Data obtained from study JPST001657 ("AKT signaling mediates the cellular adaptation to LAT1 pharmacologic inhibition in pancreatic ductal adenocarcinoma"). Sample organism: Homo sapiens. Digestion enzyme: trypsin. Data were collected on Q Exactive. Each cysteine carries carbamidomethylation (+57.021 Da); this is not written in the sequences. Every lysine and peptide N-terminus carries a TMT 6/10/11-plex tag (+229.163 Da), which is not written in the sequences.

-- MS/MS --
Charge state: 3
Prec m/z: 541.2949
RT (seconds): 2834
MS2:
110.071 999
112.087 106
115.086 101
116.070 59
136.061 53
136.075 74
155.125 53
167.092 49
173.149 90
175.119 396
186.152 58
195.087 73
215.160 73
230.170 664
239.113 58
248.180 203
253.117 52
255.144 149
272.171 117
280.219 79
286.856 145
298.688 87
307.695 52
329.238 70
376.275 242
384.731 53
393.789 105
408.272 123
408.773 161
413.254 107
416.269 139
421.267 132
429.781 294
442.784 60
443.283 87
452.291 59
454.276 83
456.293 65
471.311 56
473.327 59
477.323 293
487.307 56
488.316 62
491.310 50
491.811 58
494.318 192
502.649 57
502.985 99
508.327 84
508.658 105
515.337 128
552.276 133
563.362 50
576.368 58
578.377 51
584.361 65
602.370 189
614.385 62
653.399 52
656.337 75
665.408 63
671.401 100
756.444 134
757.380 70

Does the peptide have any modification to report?
Yes, the peptide has phosphorylation on T6.

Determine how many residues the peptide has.
Its length is 11 residues.

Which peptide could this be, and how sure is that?
VSVSAT[+79.9663]PGHTK, near certain, 98%

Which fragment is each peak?
Imm-H at 110.071, tag ion at 230.170, y_3-H2O++ at 298.688, y_3++ at 307.695, b_1 at 329.238, y_1 at 376.275, y_5++ at 384.731, b_2 at 416.269, y_2 at 477.323, b_3 at 515.337, b_4-H2O at 584.361, b_4 at 602.370, y_3 at 614.385, y_4 at 671.401, b_6-H3PO4 at 756.444

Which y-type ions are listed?
y1, y2, y3, y4 and y5.

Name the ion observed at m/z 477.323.
For m/z 477.323, the assignment is y_2: the last 2 residues (TK), charge 1+.

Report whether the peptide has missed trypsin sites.
None present.